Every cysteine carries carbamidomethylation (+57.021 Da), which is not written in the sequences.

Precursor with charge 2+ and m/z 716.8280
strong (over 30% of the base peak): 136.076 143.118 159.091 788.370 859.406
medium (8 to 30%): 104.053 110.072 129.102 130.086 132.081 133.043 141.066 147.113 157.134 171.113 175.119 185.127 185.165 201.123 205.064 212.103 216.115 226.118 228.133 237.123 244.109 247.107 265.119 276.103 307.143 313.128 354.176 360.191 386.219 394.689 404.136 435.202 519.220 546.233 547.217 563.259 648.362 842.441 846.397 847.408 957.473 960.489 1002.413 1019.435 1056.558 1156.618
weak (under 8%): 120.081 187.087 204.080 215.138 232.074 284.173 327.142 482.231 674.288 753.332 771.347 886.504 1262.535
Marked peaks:
* 788.370 = y_7
* 159.091 = Imm-W
* 143.118 = a_2
* 859.406 = y_8
* 216.115 = internal GW-CO
* 1019.435 = y_9
* 244.109 = internal GW
* 129.102 = y_1-H2O
* 435.202 = y_4
* 133.043 = Imm-C(cam)
* 546.233 = y_5-NH3
* 147.113 = y_1
* 171.113 = b_2
* 563.259 = y_5
* 307.143 = y_2
* 228.133 = b_3
* 226.118 = internal PQ
* 354.176 = internal PQQ
* 404.136 = internal GWC
* 394.689 = y_7++
* 1002.413 = y_9-NH3
* 130.086 = y_1-NH3
* 204.080 = internal CA-CO
* 232.074 = internal CA
* 674.288 = y_6-NH3
* 1262.535 = y_11
* 771.347 = y_7-NH3
* 482.231 = internal PQQGA
First choice: GIGWCAPQQGACK
How sure: confident
Elemental formula: C60H93N19O18S2 | Theoretical neutral mass: 1431.6387 Da | Error: +1.9 ppm | Intensity explained: 56% | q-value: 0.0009 | Order taken from the database: G1-I2, P7-Q8, G10-A11

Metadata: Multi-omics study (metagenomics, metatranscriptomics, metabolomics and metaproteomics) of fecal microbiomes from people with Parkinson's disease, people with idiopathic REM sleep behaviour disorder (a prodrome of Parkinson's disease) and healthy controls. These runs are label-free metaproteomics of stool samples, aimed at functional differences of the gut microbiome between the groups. The sample: organism: human gut metagenome; material: feces. Proteins were proteolysed with trypsin. Mass spectrometer: Q Exactive HF.